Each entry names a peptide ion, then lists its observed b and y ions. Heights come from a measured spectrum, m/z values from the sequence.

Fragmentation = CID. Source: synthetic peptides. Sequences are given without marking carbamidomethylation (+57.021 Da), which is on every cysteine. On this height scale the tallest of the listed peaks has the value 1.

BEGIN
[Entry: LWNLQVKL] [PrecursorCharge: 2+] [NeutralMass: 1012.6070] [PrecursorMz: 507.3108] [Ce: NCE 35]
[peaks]
m/z 244.166 (0.06) (y4^2+)
m/z 260.197 (0.22) (y2)
m/z 300.171 (0.43) (b2)
m/z 357.729 (0.04) (y6^2+)
m/z 359.265 (0.11) (y3)
m/z 414.214 (0.14) (b3)
m/z 441.763 (0.68) (b7^2+)
m/z 450.769 (0.27) (y7^2+)
m/z 487.324 (0.13) (y4)
m/z 527.298 (0.09) (b4)
m/z 600.408 (0.13) (y5)
m/z 655.356 (0.10) (b5)
m/z 714.451 (1.00) (y6)
m/z 754.425 (0.37) (b6)
m/z 882.520 (0.24) (b7)
m/z 900.530 (0.10) (y7)
END

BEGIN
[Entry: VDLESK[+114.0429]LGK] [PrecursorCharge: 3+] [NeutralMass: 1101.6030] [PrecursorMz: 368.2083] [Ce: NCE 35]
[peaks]
m/z 147.113 (0.04) (y1)
m/z 204.134 (0.26) (y2)
m/z 215.103 (0.35) (b2)
m/z 280.182 (0.02) (y4^2+)
m/z 317.218 (0.35) (y3)
m/z 323.698 (0.13) (y5^2+)
m/z 328.187 (0.07) (b3)
m/z 388.219 (0.09) (y6^2+)
m/z 393.703 (0.06) (b6^2+)
m/z 444.761 (1.00) (y7^2+)
m/z 450.245 (0.07) (b7^2+)
m/z 457.229 (0.09) (b4)
m/z 502.275 (0.81) (y8^2+)
m/z 544.261 (0.02) (b5)
m/z 559.356 (0.03) (y4)
m/z 646.388 (0.15) (y5)
m/z 775.431 (0.06) (y6)
m/z 786.399 (0.01) (b6)
END

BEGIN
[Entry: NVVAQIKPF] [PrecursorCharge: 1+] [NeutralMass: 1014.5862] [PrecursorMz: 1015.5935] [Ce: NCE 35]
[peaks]
m/z 313.187 (0.13) (b3)
m/z 384.224 (0.13) (b4)
m/z 391.234 (0.12) (y3)
m/z 504.318 (0.05) (y4)
m/z 512.283 (0.25) (b5)
m/z 625.367 (1.00) (b6)
m/z 632.377 (0.03) (y5)
m/z 703.414 (0.08) (y6)
m/z 753.462 (0.07) (b7)
m/z 802.482 (0.04) (y7)
m/z 850.515 (0.10) (b8)
m/z 901.551 (0.01) (y8)
END

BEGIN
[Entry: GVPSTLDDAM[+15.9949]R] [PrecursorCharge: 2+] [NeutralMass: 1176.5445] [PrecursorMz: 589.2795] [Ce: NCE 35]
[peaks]
m/z 508.218 (0.01) (y4)
m/z 511.235 (1.00) (y9^2+)
m/z 555.314 (0.02) (b6)
m/z 623.245 (0.02) (y5)
m/z 736.329 (0.02) (y6)
m/z 1021.462 (0.02) (y9)
END

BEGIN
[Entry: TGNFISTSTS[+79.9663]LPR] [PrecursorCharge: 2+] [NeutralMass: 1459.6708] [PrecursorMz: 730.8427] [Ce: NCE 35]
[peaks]
m/z 272.172 (0.55) (y2)
m/z 273.119 (0.13) (b3)
m/z 385.256 (0.19) (y3)
m/z 420.188 (0.22) (b4)
m/z 421.194 (0.04) (y7^2+)
m/z 521.252 (0.04) (y9^2+)
m/z 533.272 (0.30) (b5)
m/z 594.787 (0.10) (y10^2+)
m/z 620.304 (0.07) (b6)
m/z 651.808 (0.08) (y11^2+)
m/z 653.302 (0.05) (y5)
m/z 680.319 (0.03) (y12^2+)
m/z 721.352 (0.59) (b7)
m/z 740.334 (0.06) (y6)
m/z 841.382 (0.12) (y7)
m/z 928.414 (1.00) (y8)
m/z 1041.498 (0.36) (y9)
m/z 1188.566 (0.07) (y10)
m/z 1189.514 (0.18) (b11)
m/z 1286.566 (0.02) (b12)
END